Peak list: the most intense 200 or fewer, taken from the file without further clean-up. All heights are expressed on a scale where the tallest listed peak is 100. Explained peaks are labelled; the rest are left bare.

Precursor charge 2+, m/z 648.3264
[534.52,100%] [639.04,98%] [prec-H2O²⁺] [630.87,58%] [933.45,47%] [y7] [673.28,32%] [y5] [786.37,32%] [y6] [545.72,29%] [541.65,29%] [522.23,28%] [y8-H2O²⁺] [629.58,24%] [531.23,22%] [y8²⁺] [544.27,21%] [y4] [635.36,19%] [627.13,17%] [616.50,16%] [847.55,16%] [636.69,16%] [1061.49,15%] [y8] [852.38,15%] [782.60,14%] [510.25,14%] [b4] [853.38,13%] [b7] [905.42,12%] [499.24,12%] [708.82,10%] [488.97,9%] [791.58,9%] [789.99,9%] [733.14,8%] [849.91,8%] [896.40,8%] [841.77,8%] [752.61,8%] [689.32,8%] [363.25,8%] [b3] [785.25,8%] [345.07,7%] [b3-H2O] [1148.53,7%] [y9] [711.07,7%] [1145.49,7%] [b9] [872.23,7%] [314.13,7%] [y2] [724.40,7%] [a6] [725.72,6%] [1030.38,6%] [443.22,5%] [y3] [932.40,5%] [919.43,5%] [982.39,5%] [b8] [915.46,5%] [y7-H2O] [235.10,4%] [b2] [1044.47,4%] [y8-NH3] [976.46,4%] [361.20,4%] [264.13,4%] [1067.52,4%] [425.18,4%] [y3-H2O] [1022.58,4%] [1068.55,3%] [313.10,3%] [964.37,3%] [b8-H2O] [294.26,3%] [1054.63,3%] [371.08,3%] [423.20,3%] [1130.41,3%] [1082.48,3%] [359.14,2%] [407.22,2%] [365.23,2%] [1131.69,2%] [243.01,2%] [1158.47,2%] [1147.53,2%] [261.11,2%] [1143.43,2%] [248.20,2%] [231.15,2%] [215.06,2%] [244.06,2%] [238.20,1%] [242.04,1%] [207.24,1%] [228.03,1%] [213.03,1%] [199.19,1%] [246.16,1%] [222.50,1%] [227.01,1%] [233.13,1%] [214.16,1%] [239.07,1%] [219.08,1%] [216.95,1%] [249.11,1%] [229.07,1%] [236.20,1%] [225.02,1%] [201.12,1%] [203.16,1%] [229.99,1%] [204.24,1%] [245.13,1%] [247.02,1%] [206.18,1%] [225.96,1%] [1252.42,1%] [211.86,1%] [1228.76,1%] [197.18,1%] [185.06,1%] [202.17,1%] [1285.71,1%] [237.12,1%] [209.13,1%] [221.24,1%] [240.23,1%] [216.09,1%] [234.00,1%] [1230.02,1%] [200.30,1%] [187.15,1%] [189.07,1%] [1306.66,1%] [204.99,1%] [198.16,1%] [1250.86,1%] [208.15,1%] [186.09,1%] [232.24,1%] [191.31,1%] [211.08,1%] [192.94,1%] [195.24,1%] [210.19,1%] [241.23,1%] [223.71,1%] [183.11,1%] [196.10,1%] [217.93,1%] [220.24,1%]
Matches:
* FSQFLETEYK[+4.0251] | 99%
Modified residues: a SILAC label on K10
Calculated mass: 1294.6383 Da
Matched intensity: 39%
Bond coverage: 9 of 9
Species: Homo sapiens
Precursor neutral mass: 1294.638 Da
Residues whose order the peaks leave open: none

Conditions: Sample from Homo sapiens. Conditions of this sample: strain: Flp-In T-REx 293; material: cells; time: 3 h induction. The proteins were cleaved with trypsin. Instrument for these spectra: LTQ Orbitrap Elite. Fragment tolerance: 0.5 m/z.